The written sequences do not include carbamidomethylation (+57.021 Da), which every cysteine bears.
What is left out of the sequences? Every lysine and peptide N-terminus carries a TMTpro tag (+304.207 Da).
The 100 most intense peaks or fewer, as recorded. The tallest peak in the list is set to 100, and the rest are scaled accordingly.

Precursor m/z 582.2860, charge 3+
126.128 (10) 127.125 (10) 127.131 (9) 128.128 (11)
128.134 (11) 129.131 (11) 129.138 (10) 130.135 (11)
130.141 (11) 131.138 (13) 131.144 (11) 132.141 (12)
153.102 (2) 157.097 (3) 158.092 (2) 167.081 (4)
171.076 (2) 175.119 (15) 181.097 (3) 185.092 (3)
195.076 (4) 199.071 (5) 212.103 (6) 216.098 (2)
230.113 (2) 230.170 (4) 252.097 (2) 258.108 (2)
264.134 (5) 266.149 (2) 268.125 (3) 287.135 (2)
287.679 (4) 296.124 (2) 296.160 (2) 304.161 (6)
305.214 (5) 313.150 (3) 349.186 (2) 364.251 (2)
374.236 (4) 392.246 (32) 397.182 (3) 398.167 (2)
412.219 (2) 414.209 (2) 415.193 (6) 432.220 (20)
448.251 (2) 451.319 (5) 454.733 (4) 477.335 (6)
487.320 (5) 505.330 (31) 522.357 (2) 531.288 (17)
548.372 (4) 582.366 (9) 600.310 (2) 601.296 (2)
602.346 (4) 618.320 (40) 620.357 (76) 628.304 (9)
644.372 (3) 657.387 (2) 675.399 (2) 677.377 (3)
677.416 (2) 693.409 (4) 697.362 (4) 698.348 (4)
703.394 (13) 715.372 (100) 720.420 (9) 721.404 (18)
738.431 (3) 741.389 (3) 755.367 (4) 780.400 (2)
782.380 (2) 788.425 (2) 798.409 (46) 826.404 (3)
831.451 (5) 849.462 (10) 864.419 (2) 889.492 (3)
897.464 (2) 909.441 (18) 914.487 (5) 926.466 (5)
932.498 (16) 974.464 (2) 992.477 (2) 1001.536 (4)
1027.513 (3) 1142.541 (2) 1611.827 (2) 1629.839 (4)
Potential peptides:
1. SIDTQT(ph)PSVQER: very strong
Mods: phosphorylation on T6; Error: -0.2 ppm; Intensity explained: 80%; Protein: Glucocorticoid-induced transcript 1 protein (Glcci1, Q8K3I9); Measured neutral mass: 1743.836 Da; Stretches of unproven order: none
Peak assignments: 175.119 (y1), 304.161 (y2), 432.220 (y3), 531.288 (y4), 266.149 (y4²⁺), 618.320 (y5), 715.372 (y6), 392.246 (b1), 505.330 (b2), 620.357 (b3), 721.404 (b4), 849.462 (b5), 158.092 (y1-NH3), 287.135 (y2-NH3), 414.209 (y3-H2O), 415.193 (y3-NH3), 600.310 (y5-H2O), 601.296 (y5-NH3), 697.362 (y6-H2O), 698.348 (y6-NH3), 349.186 (y6-H2O²⁺), 798.409 (y7-H3PO4), 926.466 (y8-H3PO4), 1027.513 (y9-H3PO4), 1142.541 (y10-H3PO4), 487.320 (b2-H2O), 602.346 (b3-H2O), 703.394 (b4-H2O), 831.451 (b5-H2O), 932.498 (b6-H3PO4), 364.251 (a1), 477.335 (a2), 693.409 (a4), 157.097 (internal PS-CO), 167.081 (internal PS-H2O), 185.092 (internal PS), 212.103 (internal TQ-H2O), 230.113 (internal TQ), 258.108 (internal QE), 412.219 (internal PSVQ), 305.214 (whole tag), 126.128 (reporter ion), 127.125 (reporter ion), 127.131 (reporter ion), 128.128 (reporter ion), 128.134 (reporter ion), 129.131 (reporter ion), 129.138 (reporter ion), 130.135 (reporter ion), 130.141 (reporter ion), 131.138 (reporter ion), 131.144 (reporter ion), 132.141 (reporter ion)

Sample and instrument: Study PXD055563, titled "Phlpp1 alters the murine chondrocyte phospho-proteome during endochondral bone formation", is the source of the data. Species sampled: Mus musculus. Experimental condition: material: chondrocytes; extract: phosphopeptide enriched (Fe-NTA); fraction: 08. Cleaved with trypsin. MS used: Orbitrap Fusion Lumos.